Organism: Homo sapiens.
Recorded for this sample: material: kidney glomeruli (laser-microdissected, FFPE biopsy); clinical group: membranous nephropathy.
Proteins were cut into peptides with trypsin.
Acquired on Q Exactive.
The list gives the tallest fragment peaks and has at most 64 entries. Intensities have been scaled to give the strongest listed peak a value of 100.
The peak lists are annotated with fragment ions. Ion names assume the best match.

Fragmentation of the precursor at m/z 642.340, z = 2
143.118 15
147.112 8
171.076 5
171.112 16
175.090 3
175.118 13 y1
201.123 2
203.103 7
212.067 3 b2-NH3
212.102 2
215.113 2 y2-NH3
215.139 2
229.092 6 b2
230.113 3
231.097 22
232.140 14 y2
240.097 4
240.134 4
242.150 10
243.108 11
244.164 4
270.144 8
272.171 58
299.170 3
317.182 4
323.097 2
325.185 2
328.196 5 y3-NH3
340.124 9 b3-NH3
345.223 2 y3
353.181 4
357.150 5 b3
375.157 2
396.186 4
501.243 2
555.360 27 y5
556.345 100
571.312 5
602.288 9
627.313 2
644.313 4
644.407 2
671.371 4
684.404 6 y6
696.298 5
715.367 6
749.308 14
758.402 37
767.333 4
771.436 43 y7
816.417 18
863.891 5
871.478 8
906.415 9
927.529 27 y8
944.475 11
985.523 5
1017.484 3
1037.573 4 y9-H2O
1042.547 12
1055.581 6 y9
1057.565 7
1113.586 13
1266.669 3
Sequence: NNQK(fo)SEPLIGR (prob. 90%)
Modified residues: formylation on K4 | Molecular formula: C53H90N18O19 | Calculated monoisotopic mass: 1282.6630 Da | Matched intensity: 26% | Protein match: Fibronectin (FN1, P02751) | Neutral mass: 1282.665 Da | Residues whose order the peaks leave open: P7-L8